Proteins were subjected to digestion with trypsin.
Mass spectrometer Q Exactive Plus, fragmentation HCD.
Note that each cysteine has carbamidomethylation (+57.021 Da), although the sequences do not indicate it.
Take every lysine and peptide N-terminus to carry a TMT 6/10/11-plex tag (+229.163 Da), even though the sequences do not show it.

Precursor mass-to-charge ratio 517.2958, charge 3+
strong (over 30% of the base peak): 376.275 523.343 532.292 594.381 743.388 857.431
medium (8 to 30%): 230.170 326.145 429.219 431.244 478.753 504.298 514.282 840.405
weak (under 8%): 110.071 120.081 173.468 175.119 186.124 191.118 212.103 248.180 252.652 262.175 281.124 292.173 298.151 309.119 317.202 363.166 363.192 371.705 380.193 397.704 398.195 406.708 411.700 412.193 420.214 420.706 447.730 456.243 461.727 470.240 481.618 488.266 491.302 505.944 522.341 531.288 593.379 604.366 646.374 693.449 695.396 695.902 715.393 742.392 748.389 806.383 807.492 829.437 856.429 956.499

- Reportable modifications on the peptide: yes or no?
  Nope.

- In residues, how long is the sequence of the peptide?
  A total of 10 residues.

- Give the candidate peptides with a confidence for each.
  1. SNTPNNVAFK - 0.99

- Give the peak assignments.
  376.275 -> y1, 523.343 -> y2, 262.175 -> y2^2, 594.381 -> y3, 693.449 -> y4, 807.492 -> y5, 317.202 -> b1, 431.244 -> b2, 532.292 -> b3, 743.388 -> b5, 857.431 -> b6, 956.499 -> b7, 514.282 -> b3-H2O, 840.405 -> b6-NH3, 504.298 -> a3, 715.393 -> a5, 829.437 -> a6, 212.103 -> int PN, 326.145 -> int PNN, 120.081 -> imm. F, 230.170 -> intact tag

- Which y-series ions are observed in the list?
  y1, y2, y3, y4 and y5.

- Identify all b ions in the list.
  b1, b2, b3, b5, b6 and b7.

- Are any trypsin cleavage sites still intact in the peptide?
  It has none.